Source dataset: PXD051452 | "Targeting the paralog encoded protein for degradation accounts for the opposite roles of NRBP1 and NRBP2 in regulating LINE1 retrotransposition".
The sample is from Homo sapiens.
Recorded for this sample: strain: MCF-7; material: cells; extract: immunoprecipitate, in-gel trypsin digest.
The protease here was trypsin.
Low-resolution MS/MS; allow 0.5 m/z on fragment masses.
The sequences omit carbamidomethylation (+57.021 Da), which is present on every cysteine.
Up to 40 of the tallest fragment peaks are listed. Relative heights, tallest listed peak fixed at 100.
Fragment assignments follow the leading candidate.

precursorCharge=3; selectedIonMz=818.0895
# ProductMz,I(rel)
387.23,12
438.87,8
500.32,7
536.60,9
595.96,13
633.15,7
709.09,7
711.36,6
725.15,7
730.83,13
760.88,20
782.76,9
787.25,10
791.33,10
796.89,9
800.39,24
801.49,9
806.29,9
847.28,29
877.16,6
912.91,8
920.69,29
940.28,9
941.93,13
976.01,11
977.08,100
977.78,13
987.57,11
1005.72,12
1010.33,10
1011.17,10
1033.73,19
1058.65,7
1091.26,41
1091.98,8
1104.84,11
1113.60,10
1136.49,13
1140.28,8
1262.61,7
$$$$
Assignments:
ion	m/z
y7 2+	438.87
y10 2+ +NVT	595.96
y12 2+ +LL	709.09
y13 2+ +F	782.76
y14 2+ +E	847.28
y15 2+ +M(ox)	920.69
y16 2+ +L	977.08
y17 2+ +I	1033.73
y18 2+ +D	1091.26
y19 3+ +V	760.88
b4	387.23
b5 +I	500.32
b11	1262.61
y9-H2O	1058.65
Putative peptide: GDVDILM(ox)EFLLNVTTAPEFRR, probability 0.99
Modifications: oxidation on M7
Chemical formula: C109H174N28O34S
Share of listed intensity explained: 54%
Bond coverage: 10 of 20
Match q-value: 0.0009
From protein: Cytochrome b-c1 complex subunit 2, mitochondrial (UQCRC2, P22695)